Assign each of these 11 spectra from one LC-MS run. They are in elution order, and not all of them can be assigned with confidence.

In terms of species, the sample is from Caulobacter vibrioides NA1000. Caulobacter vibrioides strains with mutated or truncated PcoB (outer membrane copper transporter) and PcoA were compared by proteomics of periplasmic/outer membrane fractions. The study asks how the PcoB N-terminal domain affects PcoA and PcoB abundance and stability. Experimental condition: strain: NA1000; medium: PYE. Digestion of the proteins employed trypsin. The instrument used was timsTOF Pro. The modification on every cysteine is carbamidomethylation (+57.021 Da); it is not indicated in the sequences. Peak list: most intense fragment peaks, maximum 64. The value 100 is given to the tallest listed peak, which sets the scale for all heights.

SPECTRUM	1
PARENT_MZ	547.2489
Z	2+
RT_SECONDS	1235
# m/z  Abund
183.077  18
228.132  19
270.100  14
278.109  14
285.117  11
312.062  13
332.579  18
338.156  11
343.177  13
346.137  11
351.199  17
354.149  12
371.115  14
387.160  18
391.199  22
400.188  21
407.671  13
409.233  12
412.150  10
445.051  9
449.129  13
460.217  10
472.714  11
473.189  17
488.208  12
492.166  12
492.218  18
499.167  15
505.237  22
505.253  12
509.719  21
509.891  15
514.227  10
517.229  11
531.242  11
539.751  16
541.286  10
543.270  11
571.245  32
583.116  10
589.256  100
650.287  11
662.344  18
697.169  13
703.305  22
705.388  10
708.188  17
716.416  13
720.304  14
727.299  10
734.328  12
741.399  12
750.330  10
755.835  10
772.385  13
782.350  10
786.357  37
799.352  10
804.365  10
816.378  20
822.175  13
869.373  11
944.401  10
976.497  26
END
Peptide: YNINPSNTGN (confidence 30%)
Precursor neutral mass: 1092.483 Da
Matched peaks:
278.109  b2
387.160  y4-H2O
391.199  b3
488.208  b4-NH3
505.237  b4
571.245  y6-H2O
589.256  y6
703.305  y7
786.357  b7-NH3
799.352  y8-NH3
816.378  y8
944.401  b9-NH3

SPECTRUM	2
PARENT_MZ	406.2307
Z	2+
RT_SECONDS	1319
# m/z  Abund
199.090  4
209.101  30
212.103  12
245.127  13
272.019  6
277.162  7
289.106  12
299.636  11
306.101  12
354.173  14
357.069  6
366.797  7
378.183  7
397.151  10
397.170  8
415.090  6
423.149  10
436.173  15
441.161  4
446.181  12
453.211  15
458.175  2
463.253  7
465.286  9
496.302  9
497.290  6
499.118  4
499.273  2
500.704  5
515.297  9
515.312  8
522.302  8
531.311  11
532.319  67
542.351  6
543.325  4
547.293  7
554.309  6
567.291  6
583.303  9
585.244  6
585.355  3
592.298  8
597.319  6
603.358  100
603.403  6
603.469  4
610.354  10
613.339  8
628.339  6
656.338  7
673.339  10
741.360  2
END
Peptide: no peptide assigned
Precursor neutral mass: 810.447 Da

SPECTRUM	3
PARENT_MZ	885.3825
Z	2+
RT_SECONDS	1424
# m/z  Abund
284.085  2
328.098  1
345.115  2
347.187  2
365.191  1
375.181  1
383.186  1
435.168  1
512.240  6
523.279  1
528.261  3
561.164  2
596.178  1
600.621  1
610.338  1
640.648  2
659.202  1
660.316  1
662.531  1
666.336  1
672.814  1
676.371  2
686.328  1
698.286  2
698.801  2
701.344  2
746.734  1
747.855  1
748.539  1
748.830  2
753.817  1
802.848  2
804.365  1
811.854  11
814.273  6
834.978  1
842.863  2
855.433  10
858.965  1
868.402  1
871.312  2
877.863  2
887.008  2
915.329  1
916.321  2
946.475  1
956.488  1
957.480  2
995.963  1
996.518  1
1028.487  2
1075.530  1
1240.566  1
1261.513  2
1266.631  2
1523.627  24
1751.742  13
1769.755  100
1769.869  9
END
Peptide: CDNDATHTPVFHQVE (confidence 99%)
PTMs: only the fixed ones | Backbone bonds with an ion: 7 of 14 | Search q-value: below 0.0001 | From protein: Phenylalanine--tRNA ligase alpha subunit (pheS, B8H307) | Precursor neutral mass: 1768.750 Da | Peptide ends: one end was not made by the enzyme
Matched peaks:
365.191  int HQV
375.181  y3
512.240  y4
659.202  b6-H2O
698.286  b12^2+
747.855  y13^2+
753.817  b13-NH3^2+
802.848  b14-H2O^2+
811.854  b14^2+
814.273  b7
855.433  y7
915.329  b8
956.488  y8
1075.530  y9-H2O
1523.627  b13
1769.755  parent

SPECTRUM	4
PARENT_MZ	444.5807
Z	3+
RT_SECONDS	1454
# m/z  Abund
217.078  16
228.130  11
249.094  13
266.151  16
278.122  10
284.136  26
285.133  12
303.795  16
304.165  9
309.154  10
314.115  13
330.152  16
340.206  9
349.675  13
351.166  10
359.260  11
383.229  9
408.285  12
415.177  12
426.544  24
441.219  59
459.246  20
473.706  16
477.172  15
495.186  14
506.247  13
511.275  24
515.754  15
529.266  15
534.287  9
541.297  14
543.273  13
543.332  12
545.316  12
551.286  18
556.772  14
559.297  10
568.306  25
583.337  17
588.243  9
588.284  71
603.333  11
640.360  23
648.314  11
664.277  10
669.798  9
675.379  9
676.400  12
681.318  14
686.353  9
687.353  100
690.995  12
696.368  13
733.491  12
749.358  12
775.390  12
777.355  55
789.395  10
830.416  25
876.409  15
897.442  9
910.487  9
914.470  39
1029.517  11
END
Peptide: PVPQHVADEVIK (confidence 50%)
Precursor neutral mass: 1330.720 Da
Matched peaks:
359.260  y3
511.275  y9-NH3^2+
559.297  b5
568.306  y10^2+
603.333  y5
640.360  b6-H2O
910.487  y8

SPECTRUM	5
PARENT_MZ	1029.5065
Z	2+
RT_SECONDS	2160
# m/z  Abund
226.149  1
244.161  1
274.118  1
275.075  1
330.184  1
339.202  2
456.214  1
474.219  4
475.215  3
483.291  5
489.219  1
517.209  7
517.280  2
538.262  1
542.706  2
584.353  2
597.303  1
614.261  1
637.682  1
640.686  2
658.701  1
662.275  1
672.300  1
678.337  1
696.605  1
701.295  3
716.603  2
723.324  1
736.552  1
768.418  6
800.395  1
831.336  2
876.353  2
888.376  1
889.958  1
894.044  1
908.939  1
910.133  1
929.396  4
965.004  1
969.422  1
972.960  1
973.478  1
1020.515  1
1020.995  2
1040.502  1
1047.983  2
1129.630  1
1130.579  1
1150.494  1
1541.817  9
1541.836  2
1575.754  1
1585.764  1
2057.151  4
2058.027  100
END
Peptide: LCGGEPSEVVYVGEVPAAPK (confidence 85%)
PTMs: only the fixed ones | Backbone bonds with an ion: 8 of 19 | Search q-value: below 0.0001 | From protein: Phenylalanine--tRNA ligase beta subunit (pheT, Q9A9E5) | Precursor neutral mass: 2056.998 Da | Peptide ends: one end was not made by the enzyme
Matched peaks:
274.118  b2
339.202  int VPAA
483.291  y5
517.209  b5
614.261  b6
701.295  b7
768.418  y8
929.396  b9
972.960  y19^2+
1020.515  parent-H2O^2+
1020.995  parent-NH3^2+
1129.630  y11
1541.817  y15
1575.754  b15
2058.027  parent

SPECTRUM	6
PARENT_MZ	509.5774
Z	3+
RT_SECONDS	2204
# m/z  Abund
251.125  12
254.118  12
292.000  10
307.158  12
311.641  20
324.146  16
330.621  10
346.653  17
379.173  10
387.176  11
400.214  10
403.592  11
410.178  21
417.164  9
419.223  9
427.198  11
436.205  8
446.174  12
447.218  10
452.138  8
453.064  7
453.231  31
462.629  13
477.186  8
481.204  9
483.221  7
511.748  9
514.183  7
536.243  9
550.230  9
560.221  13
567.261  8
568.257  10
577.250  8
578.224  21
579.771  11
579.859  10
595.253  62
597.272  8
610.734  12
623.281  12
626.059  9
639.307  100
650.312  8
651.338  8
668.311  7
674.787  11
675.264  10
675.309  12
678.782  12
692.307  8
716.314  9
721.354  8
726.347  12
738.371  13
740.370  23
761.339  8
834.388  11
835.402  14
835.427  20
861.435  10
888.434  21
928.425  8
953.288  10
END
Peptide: GQSHANPPVWFMR (confidence 99%)
PTMs: none | Backbone bonds with an ion: 6 of 12 | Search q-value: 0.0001 | From protein: Uroporphyrinogen decarboxylase (hemE, B8GW41) | Precursor neutral mass: 1525.710 Da | Peptide ends: one end was not made by the enzyme
Matched peaks:
311.641  y4-NH3^2+
346.653  b7^2+
410.178  b4
436.205  y3-NH3
453.231  y3
567.261  a6
577.250  b6-H2O
578.224  b6-NH3
595.253  b6
639.307  y4
668.311  b12-NH3^2+
692.307  b7
721.354  y5-NH3
726.347  y12-H2O^2+
738.371  y5
835.427  y6
888.434  b9

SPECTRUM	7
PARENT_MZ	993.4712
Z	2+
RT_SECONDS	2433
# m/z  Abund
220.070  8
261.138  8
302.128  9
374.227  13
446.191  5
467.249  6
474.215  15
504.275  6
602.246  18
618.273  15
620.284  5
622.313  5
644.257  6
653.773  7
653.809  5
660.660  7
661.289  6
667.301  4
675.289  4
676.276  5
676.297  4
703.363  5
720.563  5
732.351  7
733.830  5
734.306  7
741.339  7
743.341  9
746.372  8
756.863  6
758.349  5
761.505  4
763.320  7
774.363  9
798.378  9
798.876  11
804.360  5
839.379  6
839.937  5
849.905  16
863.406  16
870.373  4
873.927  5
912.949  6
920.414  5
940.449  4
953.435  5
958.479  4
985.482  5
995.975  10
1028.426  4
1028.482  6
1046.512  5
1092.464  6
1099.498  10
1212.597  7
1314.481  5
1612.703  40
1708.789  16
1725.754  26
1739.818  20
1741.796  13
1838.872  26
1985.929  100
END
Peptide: MLMNQGVIASHDGEEILE (confidence 99%)
PTMs: none | Backbone bonds with an ion: 10 of 17 | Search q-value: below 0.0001 | From protein: Argininosuccinate lyase (argH, Q9A683) | Precursor neutral mass: 1984.928 Da | Peptide ends: one end was not made by the enzyme
Matched peaks:
374.227  y3
618.273  b5
675.289  b6
733.830  b14-NH3^2+
774.363  b7
804.360  y7
863.406  b16^2+
958.479  b9
1028.482  b10-NH3
1099.498  y10
1612.703  b15
1741.796  y16
1838.872  b17
1985.929  parent

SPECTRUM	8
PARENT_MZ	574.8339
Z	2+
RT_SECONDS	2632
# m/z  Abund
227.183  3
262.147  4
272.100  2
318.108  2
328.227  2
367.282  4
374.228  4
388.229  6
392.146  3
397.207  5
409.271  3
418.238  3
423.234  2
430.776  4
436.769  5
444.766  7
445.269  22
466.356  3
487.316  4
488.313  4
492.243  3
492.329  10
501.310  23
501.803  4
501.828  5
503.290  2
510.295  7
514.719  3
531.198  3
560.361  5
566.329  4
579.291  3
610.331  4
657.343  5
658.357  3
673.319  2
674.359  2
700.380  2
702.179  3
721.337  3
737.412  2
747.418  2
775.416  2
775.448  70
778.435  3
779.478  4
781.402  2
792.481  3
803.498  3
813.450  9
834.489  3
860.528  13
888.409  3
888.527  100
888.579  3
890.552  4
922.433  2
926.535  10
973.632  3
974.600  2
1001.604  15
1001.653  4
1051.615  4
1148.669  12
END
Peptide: not identified
Precursor neutral mass: 1147.653 Da

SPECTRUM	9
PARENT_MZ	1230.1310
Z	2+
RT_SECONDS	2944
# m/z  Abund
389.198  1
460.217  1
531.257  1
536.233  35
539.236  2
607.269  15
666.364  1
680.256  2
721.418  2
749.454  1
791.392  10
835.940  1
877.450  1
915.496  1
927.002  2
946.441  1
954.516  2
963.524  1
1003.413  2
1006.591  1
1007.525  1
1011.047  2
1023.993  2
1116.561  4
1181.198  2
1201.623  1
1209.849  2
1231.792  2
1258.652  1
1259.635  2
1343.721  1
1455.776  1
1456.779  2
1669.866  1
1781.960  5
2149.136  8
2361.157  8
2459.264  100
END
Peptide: GALDHLAAQGAPVAAPDIIAAPGAYE (confidence 90%)
PTMs: none | Backbone bonds with an ion: 9 of 25 | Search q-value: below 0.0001 | From protein: 6,7-dimethyl-8-ribityllumazine synthase 1 (ribH1, Q9A9S4) | Precursor neutral mass: 2458.247 Da | Peptide ends: one end was not made by the enzyme
Matched peaks:
536.233  y5
607.269  y6
791.392  y8
877.450  b9
927.002  b20^2+
1011.047  b22^2+
1116.561  y11
1201.623  b13
1258.652  y13
1343.721  b15
1781.960  b19
2149.136  b24
2459.264  parent

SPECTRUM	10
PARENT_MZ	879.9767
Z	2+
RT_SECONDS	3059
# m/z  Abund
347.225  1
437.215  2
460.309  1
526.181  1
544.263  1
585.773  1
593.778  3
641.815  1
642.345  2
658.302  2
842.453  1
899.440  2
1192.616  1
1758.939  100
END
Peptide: RGMTPDQLADTLISLK (confidence 90%)
PTMs: none | Backbone bonds with an ion: 5 of 15 | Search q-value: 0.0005 | From protein: Large ribosomal subunit protein uL29 (rpmC, B8H4E2) | Precursor neutral mass: 1757.939 Da | Peptide ends: one end was not made by the enzyme
Matched peaks:
347.225  y3
460.309  y4
593.778  b11^2+
641.815  b12-NH3^2+
658.302  b6
899.440  b8
1758.939  parent

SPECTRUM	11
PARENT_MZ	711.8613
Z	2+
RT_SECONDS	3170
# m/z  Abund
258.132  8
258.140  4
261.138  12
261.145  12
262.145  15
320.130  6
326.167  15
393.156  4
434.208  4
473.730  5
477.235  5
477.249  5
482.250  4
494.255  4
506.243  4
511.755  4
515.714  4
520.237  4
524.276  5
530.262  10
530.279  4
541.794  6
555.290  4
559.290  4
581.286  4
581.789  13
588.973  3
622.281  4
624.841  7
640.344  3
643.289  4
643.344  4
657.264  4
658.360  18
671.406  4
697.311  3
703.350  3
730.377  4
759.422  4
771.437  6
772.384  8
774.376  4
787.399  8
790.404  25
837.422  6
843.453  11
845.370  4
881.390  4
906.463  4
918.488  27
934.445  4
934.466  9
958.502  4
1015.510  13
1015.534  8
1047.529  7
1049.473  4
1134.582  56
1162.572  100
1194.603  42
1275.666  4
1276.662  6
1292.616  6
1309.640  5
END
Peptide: IDFEKPLDGFLE (confidence 99%)
PTMs: none | Backbone bonds with an ion: 11 of 11 | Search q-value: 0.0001 | From protein: TetR-family transcriptional regulator (CCNA_02691, A0A0H3CAH4) | Precursor neutral mass: 1421.708 Da | Peptide ends: one end was not made by the enzyme
Matched peaks:
261.145  y2
520.237  int DFEK
524.276  y9^2+
530.262  int PLDGF
581.789  b10^2+
643.344  int PLDGFL
703.350  parent-NH3^2+
730.377  b6
772.384  y7-H2O
790.404  y7
843.453  b7
918.488  y8
958.502  b8
1015.510  b9
1047.529  y9
1134.582  a10
1162.572  b10
1194.603  y10
1275.666  b11
1276.662  b11 M+1
1292.616  y11-NH3
1309.640  y11